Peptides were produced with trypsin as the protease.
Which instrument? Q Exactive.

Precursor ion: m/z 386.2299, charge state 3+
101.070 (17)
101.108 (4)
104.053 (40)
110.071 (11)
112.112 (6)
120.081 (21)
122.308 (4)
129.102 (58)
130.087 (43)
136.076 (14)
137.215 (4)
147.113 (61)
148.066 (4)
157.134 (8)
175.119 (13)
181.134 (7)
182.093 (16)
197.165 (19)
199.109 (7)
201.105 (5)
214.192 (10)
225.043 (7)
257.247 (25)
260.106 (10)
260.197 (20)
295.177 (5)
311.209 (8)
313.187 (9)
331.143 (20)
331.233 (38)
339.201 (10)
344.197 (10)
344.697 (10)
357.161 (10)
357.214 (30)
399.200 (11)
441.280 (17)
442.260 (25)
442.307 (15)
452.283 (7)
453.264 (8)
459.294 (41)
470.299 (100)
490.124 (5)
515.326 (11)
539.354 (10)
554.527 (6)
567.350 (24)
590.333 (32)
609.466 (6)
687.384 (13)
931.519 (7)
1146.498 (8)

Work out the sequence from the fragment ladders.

Neutral mass 1155.668 Da (precursor m/z 386.2299, 3+).

y fragments, read from the C-terminus, starting with one water and one proton (19.018):
y1 147.113: +128.095 = K
y2 260.197: +113.084 = L/I
y3 331.233: +71.036 = A
y4 459.294: +128.061 = Q
y5 590.333: +131.039 = M
y6 687.384: +97.051 = P
The whole peptide (MH+) lies 469.29 above the last y ion, matching a stretch of undetermined residues

Here is the b series, read from the N-terminus and starting from a proton (1.007):
b 357.214: +356.207 = a stretch of undetermined residues
b 470.299: +113.085 = L/I
b 567.350: +97.051 = P

From these steps alone: [356.207]LPMQALK. I and L are not distinguished.

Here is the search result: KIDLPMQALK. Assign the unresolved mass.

356.207: KID, 356.206 by calculation
The peptide's calculated mass is 1155.669 Da.

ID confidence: very strong, 99%
Peak assignments: 101.070 [imm. Q], 101.108 [a1], 104.053 [imm. M], 129.102 [y1-H2O], 130.087 [y1-NH3], 147.113 [y1], 214.192 [a2], 260.106 [internal MQ], 260.197 [y2], 313.187 [internal QAL], 331.143 [internal MQA], 331.233 [y3], 339.201 [b3-H2O], 344.197 [y6(2+)], 357.161 [internal PMQ], 357.214 [b3], 441.280 [y4-H2O], 452.283 [b4-H2O], 459.294 [y4], 470.299 [b4], 539.354 [a5], 567.350 [b5], 590.333 [y5], 687.384 [y6]